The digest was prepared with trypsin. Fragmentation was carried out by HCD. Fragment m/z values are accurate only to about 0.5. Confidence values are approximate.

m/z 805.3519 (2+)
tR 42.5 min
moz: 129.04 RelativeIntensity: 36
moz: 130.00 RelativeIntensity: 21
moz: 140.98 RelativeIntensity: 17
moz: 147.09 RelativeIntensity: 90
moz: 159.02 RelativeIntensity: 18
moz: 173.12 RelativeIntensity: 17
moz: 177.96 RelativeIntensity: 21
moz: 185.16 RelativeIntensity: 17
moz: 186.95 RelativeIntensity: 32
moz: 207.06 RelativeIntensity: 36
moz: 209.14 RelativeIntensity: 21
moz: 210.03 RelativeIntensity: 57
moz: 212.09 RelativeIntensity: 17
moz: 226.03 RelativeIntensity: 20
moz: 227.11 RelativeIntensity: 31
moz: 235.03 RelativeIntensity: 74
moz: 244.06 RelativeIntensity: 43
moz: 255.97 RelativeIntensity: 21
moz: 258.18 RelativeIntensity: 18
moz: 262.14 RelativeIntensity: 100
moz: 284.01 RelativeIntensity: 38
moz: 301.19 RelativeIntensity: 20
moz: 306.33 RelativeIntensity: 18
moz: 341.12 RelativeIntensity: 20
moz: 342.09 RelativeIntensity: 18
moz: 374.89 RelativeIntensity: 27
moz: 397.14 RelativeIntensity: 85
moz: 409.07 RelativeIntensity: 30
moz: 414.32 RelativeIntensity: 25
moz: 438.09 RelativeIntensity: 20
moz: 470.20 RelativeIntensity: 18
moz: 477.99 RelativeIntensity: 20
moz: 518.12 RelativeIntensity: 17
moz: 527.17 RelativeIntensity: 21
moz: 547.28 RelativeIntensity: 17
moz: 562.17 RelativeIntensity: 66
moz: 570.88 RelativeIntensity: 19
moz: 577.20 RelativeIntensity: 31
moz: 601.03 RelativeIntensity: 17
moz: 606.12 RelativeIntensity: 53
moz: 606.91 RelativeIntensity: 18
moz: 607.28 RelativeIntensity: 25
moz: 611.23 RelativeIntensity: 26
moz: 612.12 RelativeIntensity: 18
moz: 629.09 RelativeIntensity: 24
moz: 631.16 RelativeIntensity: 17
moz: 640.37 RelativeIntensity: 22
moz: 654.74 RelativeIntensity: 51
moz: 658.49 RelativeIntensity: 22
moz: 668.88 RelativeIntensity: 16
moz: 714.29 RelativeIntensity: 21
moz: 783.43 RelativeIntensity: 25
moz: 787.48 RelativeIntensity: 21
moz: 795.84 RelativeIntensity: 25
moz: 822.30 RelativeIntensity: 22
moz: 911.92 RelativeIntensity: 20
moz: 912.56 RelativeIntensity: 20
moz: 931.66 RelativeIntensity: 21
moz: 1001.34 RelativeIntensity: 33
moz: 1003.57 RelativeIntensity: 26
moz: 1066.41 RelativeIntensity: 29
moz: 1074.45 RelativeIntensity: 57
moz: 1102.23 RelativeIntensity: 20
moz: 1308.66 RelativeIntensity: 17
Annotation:
y1-H2O	129.04
y1	147.09
a1	159.02
y2	262.14
b2-H2O	284.01
y3	409.07
b4-H2O	518.12
y10 2+	606.12
b5	607.28
y11 2+	654.74
b8	1001.34
y8	1003.57
y9	1074.45
y11	1308.66
Best match: E(+57.02)DPHAC(+57.02)YATVFDK
Probability: 0.50
Other possibilities: (+57.02)-EDPHAC(+57.02)YATVFDK 0.25; ED(+57.02)PHAC(+57.02)YATVFDK 0.10
The fragments leave the site open.
Observed mass: 1608.689 Da